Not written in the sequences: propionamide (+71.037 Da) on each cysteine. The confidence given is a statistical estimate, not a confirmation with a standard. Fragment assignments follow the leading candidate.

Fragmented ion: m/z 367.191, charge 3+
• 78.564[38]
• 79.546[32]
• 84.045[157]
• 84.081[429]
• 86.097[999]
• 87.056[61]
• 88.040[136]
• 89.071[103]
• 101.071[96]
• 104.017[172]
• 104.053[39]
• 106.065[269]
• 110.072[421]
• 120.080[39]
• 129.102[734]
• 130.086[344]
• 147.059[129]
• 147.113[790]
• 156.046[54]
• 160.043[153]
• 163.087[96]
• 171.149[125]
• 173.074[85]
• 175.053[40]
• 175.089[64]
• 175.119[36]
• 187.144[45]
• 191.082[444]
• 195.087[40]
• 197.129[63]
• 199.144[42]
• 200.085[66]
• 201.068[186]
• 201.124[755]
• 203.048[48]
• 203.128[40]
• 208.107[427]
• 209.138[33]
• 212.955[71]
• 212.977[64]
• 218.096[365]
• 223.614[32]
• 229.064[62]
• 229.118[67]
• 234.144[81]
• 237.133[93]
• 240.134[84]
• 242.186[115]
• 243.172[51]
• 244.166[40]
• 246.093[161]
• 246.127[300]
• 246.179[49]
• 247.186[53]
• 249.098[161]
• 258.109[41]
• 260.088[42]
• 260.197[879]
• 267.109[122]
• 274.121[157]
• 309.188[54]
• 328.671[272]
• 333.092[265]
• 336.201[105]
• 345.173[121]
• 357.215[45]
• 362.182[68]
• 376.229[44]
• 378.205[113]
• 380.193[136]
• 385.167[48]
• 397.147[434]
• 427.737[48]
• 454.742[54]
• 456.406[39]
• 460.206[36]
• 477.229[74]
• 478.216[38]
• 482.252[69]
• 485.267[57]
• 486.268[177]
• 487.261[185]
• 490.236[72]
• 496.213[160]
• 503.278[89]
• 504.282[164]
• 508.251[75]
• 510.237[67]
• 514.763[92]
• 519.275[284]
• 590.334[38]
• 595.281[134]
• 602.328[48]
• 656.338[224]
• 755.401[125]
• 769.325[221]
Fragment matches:
- 147.113: y1 +K
- 260.197: y2 +L
- 519.275: y5 +GSD
- 656.338: y6 +H
- 328.671: y6^2+
- 755.401: y7 +V
- 378.205: y7^2+
- 427.737: y8^2+ +V
- 514.763: y9^2+ +C
- 246.093: b2 +AC
- 477.229: b9^2+
- 129.102: y1-H2O
- 130.086: y1-NH3
- 242.186: y2-H2O
- 243.172: y2-NH3
- 357.215: y3-H2O
- 218.096: a2
- 260.088: internal GSD
- 336.201: internal VVH
- 397.147: internal HGSD
- 84.081: immonium K-NH3
- 86.097: immonium L/I
- 88.040: immonium D
- 110.072: immonium H
Peptide candidates:
  ACVVHGSDLK	99%
Mods: only the fixed ones
Theoretical neutral mass: 1098.5492 Da
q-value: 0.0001
Neutral mass: 1098.551 Da
Order not shown by the fragments: G6-D8

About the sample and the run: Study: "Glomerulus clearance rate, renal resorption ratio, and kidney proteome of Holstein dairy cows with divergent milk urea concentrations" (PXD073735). Sample: Bos taurus. Sample details: strain: German Holstein; material: kidney cortex and medulla; medium: total mixed ration, 15% crude protein. Peptides were generated by digestion with trypsin. Data were collected on Q Exactive HF.